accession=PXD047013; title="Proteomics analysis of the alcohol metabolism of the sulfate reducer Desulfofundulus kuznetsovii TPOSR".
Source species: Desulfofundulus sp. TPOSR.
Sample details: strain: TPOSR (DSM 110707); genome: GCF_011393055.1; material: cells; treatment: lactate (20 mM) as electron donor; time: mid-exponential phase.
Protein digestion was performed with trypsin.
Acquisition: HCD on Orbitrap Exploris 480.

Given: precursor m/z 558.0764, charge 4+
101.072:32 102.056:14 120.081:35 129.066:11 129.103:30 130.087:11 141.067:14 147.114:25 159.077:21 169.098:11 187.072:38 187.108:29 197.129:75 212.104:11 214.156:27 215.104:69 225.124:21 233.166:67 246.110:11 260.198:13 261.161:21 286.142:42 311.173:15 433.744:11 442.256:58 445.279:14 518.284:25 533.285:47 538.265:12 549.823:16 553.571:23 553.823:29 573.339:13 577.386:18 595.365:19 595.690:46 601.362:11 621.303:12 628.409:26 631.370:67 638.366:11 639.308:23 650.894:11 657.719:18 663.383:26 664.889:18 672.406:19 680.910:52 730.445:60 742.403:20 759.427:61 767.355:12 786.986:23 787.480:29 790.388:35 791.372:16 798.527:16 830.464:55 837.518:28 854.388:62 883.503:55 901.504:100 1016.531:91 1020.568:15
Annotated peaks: a1 (101.07), immonium E (102.06), y1-H2O (129.10), y1-NH3 (130.09), y1 (147.11), a2 (214.16), b2-NH3 (225.12), internal PNV (311.17), y8-NH3^2 (433.74), y8^2 (442.26), y4 (445.28), b5-H2O (538.27), parent-H2O^4 (553.57), parent-NH3^4 (553.82), y5 (573.34), y16^3 (601.36), y11^2 (631.37), b6-H2O (639.31), y18^3 (663.38), b12-H2O^2 (664.89), y6 (672.41), y12^2 (680.91), y13^2 (730.45), y14^2 (786.99), y14^2 13C (787.48), y15^2 (837.52), y8 (883.50), y9 (1020.57)
Top hit: QLGEQTLVVKLHPNVQAQVK
Estimated confidence: very strong, 99%
Modified residues: none
Calculated monoisotopic mass: 2228.2641 Da
Precursor mass error: +5.6 ppm
Matched intensity: 39%
Bond coverage: 13 of 19
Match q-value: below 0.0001
Protein: Large ribosomal subunit protein bL9 (rplI, A0A1M6D412)
Precursor neutral mass: 2228.276 Da
Stretches of unproven order: Q1-L2, G3-E4, K10-L11, P13-N14, A17-V19